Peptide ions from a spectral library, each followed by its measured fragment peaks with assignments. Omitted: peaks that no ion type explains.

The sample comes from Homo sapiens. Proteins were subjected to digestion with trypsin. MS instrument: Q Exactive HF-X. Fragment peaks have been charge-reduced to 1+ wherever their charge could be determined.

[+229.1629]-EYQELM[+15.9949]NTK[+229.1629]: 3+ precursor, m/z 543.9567
101.071: 7 = Imm-Q, 102.055: 18 = Imm-E, 104.053: 5 = Imm-M, 136.076: 17 = Imm-Y
230.170: 67 = intact tag, 262.086: 5 = int(M[+15.9949]N), 331.218: 6 = a1+, 359.213: 35 = b1+
376.276: 66 = y1+, 459.313: 11 = y2-H2O+, 477.324: 33 = y2+, 494.282: 8 = a2+
522.277: 56 = b2+, 573.357: 7 = y3-H2O+, 574.340: 19 = y3-NH3+, 591.367: 47 = y3+
622.341: 15 = a3+, 650.336: 69 = b3+, 674.404: 20 = y4-CH4SO+, 721.378: 4 = y4-NH3+
738.403: 6 = y4+, 751.384: 28 = a4+, 762.352: 3 = b4-NH3+, 779.378: 100 = b4+
892.463: 13 = b5+
Est. probability: 99%